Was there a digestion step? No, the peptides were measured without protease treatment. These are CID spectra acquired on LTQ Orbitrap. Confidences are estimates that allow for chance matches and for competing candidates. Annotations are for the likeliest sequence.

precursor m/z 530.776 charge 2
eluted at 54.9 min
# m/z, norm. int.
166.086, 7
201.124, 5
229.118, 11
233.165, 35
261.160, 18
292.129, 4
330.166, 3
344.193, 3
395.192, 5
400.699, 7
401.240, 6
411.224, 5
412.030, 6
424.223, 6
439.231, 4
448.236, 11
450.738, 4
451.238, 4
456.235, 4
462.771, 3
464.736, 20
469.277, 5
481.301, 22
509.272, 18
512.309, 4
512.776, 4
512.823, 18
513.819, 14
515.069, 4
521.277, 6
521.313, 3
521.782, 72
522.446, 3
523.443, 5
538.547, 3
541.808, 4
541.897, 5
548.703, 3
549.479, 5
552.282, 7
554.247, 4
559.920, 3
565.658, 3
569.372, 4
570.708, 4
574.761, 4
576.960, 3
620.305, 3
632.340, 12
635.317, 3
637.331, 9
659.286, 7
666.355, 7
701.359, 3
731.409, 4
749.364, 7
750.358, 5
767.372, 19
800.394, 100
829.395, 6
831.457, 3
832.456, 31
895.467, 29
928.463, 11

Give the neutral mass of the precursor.
It comes to 1059.537 Da, via (m/z − 1.00728) × 2.

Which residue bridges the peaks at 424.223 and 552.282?
The step is 128.059; glutamine (Q) has residue mass 128.059 and matches it.

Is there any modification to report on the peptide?
No reportable modification.

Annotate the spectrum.
166.086  y1 +F
509.272  y5
637.331  y6 +Q
800.394  y7 +Y
400.699  y7++
261.160  b2 +FI
424.223  b3 +Y
552.282  b4 +Q
767.372  b7 +GSA
895.467  b8 +K
448.236  b8++
620.305  y6-NH3
749.364  b7-H2O
439.231  b8-H2O++
233.165  a2
292.129  int YQ
344.193  int GSAK

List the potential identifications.
* FIYQGSAKF (prob. 0.99)
Likely also present: VETVYTHVL (2+, m/z 530.79): b2 229.118, b3 330.166, y4 469.277, y5 632.340, y6 731.409, y7 832.456